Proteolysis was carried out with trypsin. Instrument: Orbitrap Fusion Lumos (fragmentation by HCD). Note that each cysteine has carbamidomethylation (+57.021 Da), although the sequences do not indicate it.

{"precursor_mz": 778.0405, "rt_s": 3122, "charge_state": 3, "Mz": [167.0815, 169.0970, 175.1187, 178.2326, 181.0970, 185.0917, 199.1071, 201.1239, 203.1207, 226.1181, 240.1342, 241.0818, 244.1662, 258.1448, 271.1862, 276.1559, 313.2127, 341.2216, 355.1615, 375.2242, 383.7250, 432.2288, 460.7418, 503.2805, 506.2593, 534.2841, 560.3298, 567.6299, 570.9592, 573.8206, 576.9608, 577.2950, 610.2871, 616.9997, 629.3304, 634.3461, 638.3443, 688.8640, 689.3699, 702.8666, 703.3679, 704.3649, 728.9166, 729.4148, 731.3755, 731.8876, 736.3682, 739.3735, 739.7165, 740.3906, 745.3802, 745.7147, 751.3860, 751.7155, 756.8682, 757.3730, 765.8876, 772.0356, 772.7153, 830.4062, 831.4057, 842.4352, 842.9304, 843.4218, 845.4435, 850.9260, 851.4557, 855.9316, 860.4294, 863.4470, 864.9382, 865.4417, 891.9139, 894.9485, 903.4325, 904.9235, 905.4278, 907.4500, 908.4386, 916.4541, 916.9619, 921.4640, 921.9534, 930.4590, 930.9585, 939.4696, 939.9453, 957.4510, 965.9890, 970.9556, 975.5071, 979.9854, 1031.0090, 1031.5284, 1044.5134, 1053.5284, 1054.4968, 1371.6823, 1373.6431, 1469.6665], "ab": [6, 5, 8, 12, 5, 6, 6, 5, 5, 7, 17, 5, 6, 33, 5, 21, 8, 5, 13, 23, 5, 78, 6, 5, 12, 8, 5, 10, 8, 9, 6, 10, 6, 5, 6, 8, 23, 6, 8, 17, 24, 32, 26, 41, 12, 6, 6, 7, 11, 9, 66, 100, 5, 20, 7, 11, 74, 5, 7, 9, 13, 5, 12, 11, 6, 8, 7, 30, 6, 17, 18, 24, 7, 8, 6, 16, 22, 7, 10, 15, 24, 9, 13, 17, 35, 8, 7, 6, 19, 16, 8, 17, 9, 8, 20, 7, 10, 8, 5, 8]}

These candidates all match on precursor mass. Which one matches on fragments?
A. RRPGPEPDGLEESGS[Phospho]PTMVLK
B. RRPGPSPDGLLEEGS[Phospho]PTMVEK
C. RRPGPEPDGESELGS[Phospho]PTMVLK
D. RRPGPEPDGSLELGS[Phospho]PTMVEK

Selected: B, RRPGPSPDGLLEEGS[Phospho]PTMVEK. Matches among the b and y ions: 1 for A, 13 for B, 1 for C and 7 for D.

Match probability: 99%
Assigned peaks:
745.7147: prec-H3PO4+++ iso1
432.2288: b8++
765.8876: b15-H3PO4++
745.3802: prec-H3PO4+++
930.9585: b18-H3PO4++ iso1
258.1448: y2-H2O
704.3649: y6
865.4417: b17-H3PO4++ iso1
703.3679: b13++ iso1
638.3443: b12++
375.2242: y3
905.4278: b17-H2O++ iso1
276.1559: y2
1044.5134: b20-H3PO4++
864.9382: b17-H3PO4++
930.4590: b18-H3PO4++
702.8666: b13++
863.4470: b8
979.9854: b19-H3PO4++
904.9235: b17-H2O++
506.2593: y4
731.3755: b14++
573.8206: b11++
830.4062: y8-H3PO4
1371.6823: y13-H3PO4
634.3461: b6-NH3
1469.6665: y13
313.2127: b2
460.7418: b9++
845.4435: b8-H2O
199.1071: internal-PT
167.0815: internal-PS-H2O
185.0917: internal-PS
772.0356: prec-H2O+++
181.0970: internal-PT-H2O